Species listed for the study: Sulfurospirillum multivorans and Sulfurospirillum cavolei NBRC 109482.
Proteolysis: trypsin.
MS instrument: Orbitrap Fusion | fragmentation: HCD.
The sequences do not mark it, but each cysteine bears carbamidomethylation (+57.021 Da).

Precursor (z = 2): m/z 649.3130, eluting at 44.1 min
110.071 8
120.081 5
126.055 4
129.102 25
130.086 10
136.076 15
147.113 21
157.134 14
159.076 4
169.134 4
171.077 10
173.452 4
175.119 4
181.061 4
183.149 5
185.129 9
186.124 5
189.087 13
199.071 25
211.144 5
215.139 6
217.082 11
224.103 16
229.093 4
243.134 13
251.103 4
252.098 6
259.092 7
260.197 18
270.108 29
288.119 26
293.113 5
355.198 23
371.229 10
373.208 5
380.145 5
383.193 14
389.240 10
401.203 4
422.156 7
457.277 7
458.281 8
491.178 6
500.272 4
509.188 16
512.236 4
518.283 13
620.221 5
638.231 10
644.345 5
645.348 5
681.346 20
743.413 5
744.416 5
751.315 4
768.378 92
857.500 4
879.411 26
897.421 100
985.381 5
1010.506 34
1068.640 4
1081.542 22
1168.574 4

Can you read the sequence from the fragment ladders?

The 2+ precursor at m/z 649.3130 corresponds to a neutral mass of 1296.611 Da.

y ladder, starting at 19.018 for water plus a proton, read from the C-terminus:
y1 147.113: +128.095 = K
y2 260.197: +113.084 = L/I
y3 389.240: +129.043 = E
y4 518.283: +129.043 = E
y5 681.346: +163.063 = Y
y6 768.378: +87.032 = S
y7 897.421: +129.043 = E
y8 1010.506: +113.085 = L/I
y9 1081.542: +71.036 = A
y10 1168.574: +87.032 = S
Delta (MH+ - last y): 129.04 = E

The b series goes from the N-terminus, and its starting value is a proton (1.007):
b2 217.082: +216.075 = a gap consistent with D + T, or E + S
b3 288.119: +71.037 = A
b4 401.203: +113.084 = L/I

Sequence matched: ESALESYEEIK (theoretical mass 1296.609 Da). Telling L from I takes more than these masses.

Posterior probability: 0.99
Peak annotations:
- y1-H2O+, 129.10
- y1-NH3+, 130.09
- imm(Y), 136.08
- y1+, 147.11
- AL-CO internal, 157.13
- SA internal, 159.08
- AL internal, 185.13
- a2+, 189.09
- b2-H2O+, 199.07
- LE-CO internal, 215.14
- b2+, 217.08
- LE internal, 243.13
- SY internal, 251.10
- EE internal, 259.09
- y2+, 260.20
- b3-H2O+, 270.11
- b3+, 288.12
- YE internal, 293.11
- y3-H2O+, 371.23
- a4+, 373.21
- ESY internal, 380.15
- b4-H2O+, 383.19
- y3+, 389.24
- b4+, 401.20
- YEE internal, 422.16
- y4-H2O+, 500.27
- ESYE internal, 509.19
- b5-H2O+, 512.24
- y4+, 518.28
- y5+, 681.35
- y6+, 768.38
- y7-H2O+, 879.41
- y7+, 897.42
- y8+, 1010.51
- y9+, 1081.54
- y10+, 1168.57